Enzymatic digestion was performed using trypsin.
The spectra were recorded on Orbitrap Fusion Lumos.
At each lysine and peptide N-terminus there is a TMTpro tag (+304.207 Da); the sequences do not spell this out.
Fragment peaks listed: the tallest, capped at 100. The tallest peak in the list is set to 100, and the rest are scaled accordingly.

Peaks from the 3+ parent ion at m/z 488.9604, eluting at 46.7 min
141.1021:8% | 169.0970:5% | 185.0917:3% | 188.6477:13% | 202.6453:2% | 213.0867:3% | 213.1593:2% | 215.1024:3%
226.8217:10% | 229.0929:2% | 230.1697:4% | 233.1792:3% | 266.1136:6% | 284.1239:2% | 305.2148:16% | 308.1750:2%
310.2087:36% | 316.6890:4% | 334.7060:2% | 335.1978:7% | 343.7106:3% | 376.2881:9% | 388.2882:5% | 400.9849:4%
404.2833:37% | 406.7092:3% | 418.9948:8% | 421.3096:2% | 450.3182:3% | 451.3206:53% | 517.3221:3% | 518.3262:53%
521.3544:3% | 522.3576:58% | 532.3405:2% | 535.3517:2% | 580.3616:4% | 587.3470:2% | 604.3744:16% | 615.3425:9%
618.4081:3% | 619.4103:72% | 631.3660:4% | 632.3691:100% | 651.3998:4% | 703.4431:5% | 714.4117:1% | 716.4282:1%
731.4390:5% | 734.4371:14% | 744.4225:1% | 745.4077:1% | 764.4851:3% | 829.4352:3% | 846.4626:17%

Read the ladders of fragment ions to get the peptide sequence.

The uncharged mass of the precursor at m/z 488.9604 (3+) is 1463.859 Da.

y series, read from the C-terminus, starting from water plus a proton (19.018):
y1 451.3206: +432.3028 = K(+304.21)
y2 522.3576: +71.0370 = A
y3 619.4103: +97.0527 = P
y4 734.4371: +115.0268 = D
Difference between MH+ and the last y ion: 730.43 = unidentified residues

Reading the b ions from the N-terminus, with a proton (1.007) as the start:
b1 404.2833: +403.2760 = V with the terminal +304.21
b2 518.3262: +114.0429 = N
b3 632.3691: +114.0429 = N
b4 731.4390: +99.0699 = V
b5 846.4626: +115.0236 = D
Step from the last b ion to MH+ less water: 600.39 = unidentified residues

With a calculated mass of 1463.859 Da, VNNVDPAK is the matched peptide.

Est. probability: 0.99
Ions assigned: 141.1021 (int PA-CO) | 169.0970 (int PA) | 185.0917 (int DP-CO) | 213.0867 (int DP) | 215.1024 (int VD) | 229.0929 (int NN) | 284.1239 (int DPA) | 305.2148 (cleaved tag) | 310.2087 (y_3²⁺) | 376.2881 (a_1) | 404.2833 (b_1) | 451.3206 (y_1) | 518.3262 (b_2) | 522.3576 (y_2) | 604.3744 (a_3) | 615.3425 (b_3-NH3) | 619.4103 (y_3) | 632.3691 (b_3) | 703.4431 (a_4) | 714.4117 (b_4-NH3) | 716.4282 (y_4-H2O) | 731.4390 (b_4) | 734.4371 (y_4) | 829.4352 (b_5-NH3) | 846.4626 (b_5)